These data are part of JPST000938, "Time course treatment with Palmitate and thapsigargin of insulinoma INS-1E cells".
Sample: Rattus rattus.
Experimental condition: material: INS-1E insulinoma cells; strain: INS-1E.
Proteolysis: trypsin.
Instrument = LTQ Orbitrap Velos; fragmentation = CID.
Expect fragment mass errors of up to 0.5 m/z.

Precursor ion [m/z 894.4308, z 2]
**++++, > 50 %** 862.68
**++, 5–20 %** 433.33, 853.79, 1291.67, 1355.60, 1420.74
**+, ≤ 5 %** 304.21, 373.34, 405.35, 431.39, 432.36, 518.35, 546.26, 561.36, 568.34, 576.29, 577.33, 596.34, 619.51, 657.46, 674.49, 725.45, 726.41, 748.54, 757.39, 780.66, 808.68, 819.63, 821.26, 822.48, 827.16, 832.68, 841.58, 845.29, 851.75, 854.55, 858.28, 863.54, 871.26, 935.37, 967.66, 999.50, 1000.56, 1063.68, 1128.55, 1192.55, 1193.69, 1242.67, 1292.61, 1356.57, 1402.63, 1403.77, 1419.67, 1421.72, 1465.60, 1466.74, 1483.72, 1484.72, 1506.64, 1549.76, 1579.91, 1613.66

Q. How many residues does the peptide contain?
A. 11 amino acid residues.

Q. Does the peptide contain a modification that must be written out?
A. Yes, report an iTRAQ 8-plex tag on the N-terminus and oxidation on M6.

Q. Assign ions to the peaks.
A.
- y2, 304.21
- b1 or y3, 433.33
- b2, 596.34
- b3, 725.45
- b3 isotope, 726.41
- y8, 1063.68
- y9, 1192.55
- y9 isotope, 1193.69
- b9-H2O, 1466.74
- b9, 1484.72

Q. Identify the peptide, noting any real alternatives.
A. [iTRAQ8plex]-QYEQNM[Oxidation]QLEER (99%)